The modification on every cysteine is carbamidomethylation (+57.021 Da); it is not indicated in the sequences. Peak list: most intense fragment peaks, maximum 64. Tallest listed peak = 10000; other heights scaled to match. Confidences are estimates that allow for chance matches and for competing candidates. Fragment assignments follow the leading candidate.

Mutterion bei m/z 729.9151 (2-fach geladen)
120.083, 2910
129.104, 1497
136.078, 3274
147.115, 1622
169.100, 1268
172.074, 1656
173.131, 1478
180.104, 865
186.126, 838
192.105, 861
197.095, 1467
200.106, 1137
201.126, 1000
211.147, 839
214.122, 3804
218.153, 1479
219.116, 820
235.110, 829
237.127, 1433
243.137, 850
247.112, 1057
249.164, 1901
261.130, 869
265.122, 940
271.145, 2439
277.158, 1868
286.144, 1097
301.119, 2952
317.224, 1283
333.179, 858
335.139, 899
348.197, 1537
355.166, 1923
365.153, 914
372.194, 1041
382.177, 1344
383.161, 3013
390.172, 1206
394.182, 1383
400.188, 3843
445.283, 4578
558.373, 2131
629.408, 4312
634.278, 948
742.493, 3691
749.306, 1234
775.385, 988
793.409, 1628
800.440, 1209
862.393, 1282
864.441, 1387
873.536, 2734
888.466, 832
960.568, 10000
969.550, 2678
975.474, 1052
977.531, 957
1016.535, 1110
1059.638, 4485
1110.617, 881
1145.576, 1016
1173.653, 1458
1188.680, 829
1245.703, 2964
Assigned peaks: 147.115 = y1 +K, 317.224 = y3 +GL, 445.283 = y5 +GA, 558.373 = y6 +I, 629.408 = y7 +A, 742.493 = y8 +I, 873.536 = y9 +M, 960.568 = y10 +S, 1059.638 = y11 +V, 1188.680 = y12 +E, 1245.703 = y13 +G, 214.122 = b2 +VN, 271.145 = b3 +G, 400.188 = b4 +E, 129.104 = y1-H2O, 197.095 = b2-NH3, 382.177 = b4-H2O, 383.161 = b4-NH3, 186.126 = a2, 372.194 = a4, 172.074 = internal NG, 286.144 = internal GEV, 301.119 = internal NGE
Best candidate: VNGEVSMIAIGAGLK
P(correct): 0.99
Calculated mass: 1457.7912 Da
Explained intensity: 55%
Cleavages seen: 11 of 14
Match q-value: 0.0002
Neutral mass: 1457.816 Da
Order not shown by the fragments: V1-N2, G11-A12, G13-L14
Probably co-isolated: IYALEPLESPVLAGGNPSPHK, charge 3, m/z 730.40; its peaks: 277.158 = b2, 348.197 = b3, 793.409 = y8, 864.441 = y9, 977.531 = y10, 1173.653 = y12

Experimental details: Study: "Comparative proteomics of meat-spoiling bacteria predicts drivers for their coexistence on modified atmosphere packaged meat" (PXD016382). The sample: material: bacterial cells; medium: meat simulation medium; time: exponential growth phase. Digestion was done with trypsin. Instrument and fragmentation method: Q Exactive HF-X, HCD.